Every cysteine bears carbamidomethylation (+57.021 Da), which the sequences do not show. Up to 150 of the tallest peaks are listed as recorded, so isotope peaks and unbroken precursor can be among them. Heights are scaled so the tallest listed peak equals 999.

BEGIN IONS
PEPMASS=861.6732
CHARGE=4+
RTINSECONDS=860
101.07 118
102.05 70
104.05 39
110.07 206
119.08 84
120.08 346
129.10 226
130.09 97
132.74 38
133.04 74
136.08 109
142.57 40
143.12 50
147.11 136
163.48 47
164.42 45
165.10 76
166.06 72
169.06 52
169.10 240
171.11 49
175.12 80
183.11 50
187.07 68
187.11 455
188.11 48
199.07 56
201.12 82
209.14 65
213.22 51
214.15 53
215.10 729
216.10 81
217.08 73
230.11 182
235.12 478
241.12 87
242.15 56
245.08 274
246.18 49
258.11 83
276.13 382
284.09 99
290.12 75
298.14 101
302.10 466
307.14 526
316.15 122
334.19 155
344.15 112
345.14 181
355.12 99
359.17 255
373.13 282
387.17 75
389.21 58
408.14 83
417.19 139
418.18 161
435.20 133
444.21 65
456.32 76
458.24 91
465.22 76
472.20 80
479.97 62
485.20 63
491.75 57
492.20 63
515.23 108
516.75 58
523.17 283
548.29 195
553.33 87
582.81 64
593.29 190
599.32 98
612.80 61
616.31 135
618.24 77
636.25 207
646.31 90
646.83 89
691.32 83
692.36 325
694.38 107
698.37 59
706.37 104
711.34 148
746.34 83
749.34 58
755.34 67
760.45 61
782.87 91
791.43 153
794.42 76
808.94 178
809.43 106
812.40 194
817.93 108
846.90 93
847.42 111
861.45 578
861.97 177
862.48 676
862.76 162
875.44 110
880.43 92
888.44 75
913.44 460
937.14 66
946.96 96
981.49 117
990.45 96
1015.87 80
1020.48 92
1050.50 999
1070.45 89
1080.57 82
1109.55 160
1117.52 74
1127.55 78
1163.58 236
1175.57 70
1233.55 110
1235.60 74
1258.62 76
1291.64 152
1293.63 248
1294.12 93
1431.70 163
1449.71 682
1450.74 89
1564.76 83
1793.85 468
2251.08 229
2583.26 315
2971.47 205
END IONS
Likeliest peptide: VDEGAFQLPHVMQVVTQDGTGALHTTYLQCK (0.99)
Modified residues: only the fixed ones
Chemical formula: C150H235N41O48S2
Monoisotopic mass: 3442.6650 Da
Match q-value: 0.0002
Residues the ladder does not order: V1-D2, G4-A5, F6-H10, M12-V14, G19-T20, G21-A22
Assignments:
  147.11 y(1) +K
  307.14 y(2) +C
  435.20 y(3) +Q
  548.29 y(4) +L
  711.34 y(5) +Y
  812.40 y(6) +T
  913.44 y(7) +T
  1050.50 y(8) +H
  1163.58 y(9) +L
  1291.64 y(11) +GA
  1449.71 y(13) +GT
  782.87 y(14)(2+) +D
  846.90 y(15)(2+) +Q
  1793.85 y(16) +T
  946.96 y(17)(2+) +V
  2251.08 y(20) +MQV
  1175.57 y(21)(2+) +V
  215.10 b(2) +VD
  344.15 b(3) +E
  472.20 b(5) +GA
  129.10 y(1)-18
  130.09 y(1)-17
  290.12 y(2)-17
  417.19 y(3)-18
  418.18 y(3)-17
  516.75 y(8)-18(2+)
  1431.70 y(13)-18
  1117.52 y(20)-17(2+)
  1235.60 y(22)-17(2+)
  187.11 a(2)
  316.15 a(3)
  444.21 a(5)
  169.06 int EG-18
  183.11 int VT-18
  187.07 int EG
  201.12 int VT
  214.15 int QL-28
  217.08 int DE-28
  230.11 int TQ
  235.12 int PH
  242.15 int QL
  245.08 int DE
  258.11 int EGA
  276.13 int FQ
  284.09 int DEG-18
  302.10 int DEG
  334.19 int PHV
  345.14 int TQD
  359.17 int VMQ
  373.13 int DEGA
  465.22 int PHVM
  593.29 int PHVMQ
  692.36 int PHVMQV
  101.07 imm. Q
  102.05 imm. E
  104.05 imm. M
  110.07 imm. H
  120.08 imm. F
  133.04 imm. C(cam)
  136.08 imm. Y
  188.11 a(2) isotope

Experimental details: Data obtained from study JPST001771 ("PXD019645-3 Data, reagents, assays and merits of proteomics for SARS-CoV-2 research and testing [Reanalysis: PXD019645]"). The proteins underwent trypsin digestion. Data were collected on Orbitrap Fusion Lumos.